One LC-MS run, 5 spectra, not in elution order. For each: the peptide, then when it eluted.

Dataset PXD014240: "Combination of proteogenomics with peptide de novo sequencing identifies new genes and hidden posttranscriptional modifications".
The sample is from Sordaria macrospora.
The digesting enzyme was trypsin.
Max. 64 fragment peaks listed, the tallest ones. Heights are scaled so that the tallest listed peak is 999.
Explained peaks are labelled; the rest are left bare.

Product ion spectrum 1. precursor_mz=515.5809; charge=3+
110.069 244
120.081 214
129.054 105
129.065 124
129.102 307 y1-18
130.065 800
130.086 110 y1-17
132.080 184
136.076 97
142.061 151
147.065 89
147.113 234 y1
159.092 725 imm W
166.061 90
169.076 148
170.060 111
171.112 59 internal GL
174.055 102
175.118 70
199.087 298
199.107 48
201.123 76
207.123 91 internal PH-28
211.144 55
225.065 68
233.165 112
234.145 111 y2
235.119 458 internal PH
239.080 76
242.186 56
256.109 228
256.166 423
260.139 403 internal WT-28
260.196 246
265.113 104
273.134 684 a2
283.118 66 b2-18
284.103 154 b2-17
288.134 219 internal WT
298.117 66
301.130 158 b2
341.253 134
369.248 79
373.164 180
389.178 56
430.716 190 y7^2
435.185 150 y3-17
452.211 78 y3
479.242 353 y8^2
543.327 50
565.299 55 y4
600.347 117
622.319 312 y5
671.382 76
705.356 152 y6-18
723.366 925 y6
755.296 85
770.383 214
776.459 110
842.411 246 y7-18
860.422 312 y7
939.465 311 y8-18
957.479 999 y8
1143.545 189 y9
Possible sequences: {"NWTWPHTGLW[Dioxidation]SK": "highly likely"}
Recorded at 54.4 min

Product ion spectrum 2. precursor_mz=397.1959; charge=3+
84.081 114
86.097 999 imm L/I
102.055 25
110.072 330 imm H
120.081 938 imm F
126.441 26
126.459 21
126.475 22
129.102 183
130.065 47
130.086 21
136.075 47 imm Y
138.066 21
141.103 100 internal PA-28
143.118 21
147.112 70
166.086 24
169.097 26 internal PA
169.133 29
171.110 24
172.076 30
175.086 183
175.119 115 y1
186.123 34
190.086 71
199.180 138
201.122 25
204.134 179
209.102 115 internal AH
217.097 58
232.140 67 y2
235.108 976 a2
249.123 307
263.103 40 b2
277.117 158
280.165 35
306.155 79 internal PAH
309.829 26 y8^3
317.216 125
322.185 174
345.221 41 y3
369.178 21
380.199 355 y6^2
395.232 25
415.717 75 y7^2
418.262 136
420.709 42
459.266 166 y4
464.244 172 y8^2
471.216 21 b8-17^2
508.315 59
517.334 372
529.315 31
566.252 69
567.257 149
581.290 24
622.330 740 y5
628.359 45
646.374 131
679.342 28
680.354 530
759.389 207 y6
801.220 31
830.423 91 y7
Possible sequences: {"DFPAHYNLGR": "almost certain"}
Recorded at 33.8 min

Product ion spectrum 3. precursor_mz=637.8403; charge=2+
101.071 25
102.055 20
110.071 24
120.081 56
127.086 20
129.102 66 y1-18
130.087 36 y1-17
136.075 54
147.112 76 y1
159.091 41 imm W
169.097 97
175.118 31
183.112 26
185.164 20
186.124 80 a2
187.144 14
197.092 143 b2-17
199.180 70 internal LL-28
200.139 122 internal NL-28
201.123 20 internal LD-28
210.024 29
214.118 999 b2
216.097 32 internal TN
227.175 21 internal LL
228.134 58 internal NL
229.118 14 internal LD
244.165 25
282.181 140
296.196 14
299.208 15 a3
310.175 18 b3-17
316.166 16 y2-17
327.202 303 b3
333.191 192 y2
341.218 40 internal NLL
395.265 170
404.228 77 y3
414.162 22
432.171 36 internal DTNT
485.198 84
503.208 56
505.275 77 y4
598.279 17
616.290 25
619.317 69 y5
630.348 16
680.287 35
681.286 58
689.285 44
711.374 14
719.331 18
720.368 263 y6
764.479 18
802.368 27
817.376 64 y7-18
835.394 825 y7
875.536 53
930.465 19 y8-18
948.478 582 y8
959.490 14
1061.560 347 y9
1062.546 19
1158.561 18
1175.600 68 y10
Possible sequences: {"VNLLDTNTAWK": "almost certain"}
Recorded at 52.7 min

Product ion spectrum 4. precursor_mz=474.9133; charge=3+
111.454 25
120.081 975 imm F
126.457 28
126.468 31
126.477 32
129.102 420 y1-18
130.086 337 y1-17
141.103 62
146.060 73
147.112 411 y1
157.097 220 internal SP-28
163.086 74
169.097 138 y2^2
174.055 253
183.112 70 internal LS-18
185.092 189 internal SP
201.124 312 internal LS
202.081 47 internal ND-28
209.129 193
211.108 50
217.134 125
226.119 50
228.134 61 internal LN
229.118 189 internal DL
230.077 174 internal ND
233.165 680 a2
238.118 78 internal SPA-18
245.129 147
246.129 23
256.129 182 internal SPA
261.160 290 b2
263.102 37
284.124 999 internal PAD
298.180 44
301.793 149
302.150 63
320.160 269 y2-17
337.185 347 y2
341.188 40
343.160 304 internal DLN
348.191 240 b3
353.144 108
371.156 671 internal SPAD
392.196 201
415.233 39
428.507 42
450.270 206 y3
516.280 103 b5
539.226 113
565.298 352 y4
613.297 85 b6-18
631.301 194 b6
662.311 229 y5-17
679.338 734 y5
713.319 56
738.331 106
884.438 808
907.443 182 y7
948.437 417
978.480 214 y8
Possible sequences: {"FLSPADLNDLW[Trp->Kynurenin]K": "highly likely"}
Recorded at 82.5 min

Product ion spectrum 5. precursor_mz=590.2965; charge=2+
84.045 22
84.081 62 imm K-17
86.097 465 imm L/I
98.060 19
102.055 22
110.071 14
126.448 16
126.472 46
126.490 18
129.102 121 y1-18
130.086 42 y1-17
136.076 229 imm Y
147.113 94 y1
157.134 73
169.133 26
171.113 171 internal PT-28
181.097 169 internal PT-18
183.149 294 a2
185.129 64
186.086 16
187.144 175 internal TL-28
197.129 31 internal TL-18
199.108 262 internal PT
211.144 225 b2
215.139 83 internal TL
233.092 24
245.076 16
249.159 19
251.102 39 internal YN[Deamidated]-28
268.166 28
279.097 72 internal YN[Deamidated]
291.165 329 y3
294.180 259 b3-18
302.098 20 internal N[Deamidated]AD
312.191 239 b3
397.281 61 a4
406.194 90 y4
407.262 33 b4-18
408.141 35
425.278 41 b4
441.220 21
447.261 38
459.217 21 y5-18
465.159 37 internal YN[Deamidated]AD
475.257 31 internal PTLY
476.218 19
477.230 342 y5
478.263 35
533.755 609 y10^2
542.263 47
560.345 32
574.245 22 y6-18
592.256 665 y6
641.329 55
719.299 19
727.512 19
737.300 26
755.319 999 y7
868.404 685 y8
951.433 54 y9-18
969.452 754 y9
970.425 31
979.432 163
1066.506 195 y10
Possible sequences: {"LPTLYN[Deamidated]ADGSK": "almost certain"}
Recorded at 38.5 min